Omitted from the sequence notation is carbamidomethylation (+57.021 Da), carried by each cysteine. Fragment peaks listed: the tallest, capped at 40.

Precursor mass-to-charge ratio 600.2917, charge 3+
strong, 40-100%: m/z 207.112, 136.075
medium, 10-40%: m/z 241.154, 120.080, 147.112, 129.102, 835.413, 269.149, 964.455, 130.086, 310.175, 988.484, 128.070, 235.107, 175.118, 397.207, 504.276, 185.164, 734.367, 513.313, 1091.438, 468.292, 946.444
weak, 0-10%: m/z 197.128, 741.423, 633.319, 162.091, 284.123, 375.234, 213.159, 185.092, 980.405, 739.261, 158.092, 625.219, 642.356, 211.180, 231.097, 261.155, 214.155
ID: (+26.02)-IEQLQNHENEDIYK, probability 40%
Precursor neutral mass: 1797.853 Da
Interpreted peaks:
129.102 y(1)-H2O
130.086 y(1)-NH3
136.075 Y immonium
147.112 y(1)
241.154 a(2)
269.149 b(2)
310.175 y(2)
397.207 b(3)

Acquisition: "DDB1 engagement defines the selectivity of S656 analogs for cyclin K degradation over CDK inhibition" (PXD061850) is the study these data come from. The specimen is from Homo sapiens. Experimental condition: strain: OCI-AML5; material: cells. Digestion: trypsin. Which instrument and fragmentation? Q Exactive HF and HCD.